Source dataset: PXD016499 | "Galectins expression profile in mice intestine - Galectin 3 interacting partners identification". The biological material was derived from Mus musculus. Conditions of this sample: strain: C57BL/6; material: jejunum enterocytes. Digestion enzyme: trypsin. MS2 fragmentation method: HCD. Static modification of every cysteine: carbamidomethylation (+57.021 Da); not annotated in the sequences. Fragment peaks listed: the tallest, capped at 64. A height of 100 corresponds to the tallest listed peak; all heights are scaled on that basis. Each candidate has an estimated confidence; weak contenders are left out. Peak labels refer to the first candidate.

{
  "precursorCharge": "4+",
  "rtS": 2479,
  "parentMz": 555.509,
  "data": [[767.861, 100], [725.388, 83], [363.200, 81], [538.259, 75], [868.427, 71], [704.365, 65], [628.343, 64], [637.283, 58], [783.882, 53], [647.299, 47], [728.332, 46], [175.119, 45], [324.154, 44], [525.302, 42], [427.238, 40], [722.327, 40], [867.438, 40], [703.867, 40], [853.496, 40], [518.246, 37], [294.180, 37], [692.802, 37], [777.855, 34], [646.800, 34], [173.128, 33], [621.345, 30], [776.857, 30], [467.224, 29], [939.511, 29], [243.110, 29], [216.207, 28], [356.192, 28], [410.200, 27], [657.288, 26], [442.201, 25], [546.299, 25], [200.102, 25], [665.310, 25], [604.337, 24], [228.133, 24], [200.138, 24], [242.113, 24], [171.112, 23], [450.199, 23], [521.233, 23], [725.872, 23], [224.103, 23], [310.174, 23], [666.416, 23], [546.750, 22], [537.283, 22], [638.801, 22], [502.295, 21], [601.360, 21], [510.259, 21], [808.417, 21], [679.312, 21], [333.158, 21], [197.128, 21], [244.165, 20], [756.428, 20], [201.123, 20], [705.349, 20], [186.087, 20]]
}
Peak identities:
294.180  y2
324.154  y5-18^2
333.158  y5^2
647.299  y5-18
657.288  b12^2
665.310  y5
692.802  b13^2
722.327  y6
777.855  b15^2
Likeliest peptide: ASFNHFDKDHGGALGP[+15.9949]EEFK
Posterior probability: 0.35
Other candidates: something else, probability 0.65
Observed mass: 2218.007 Da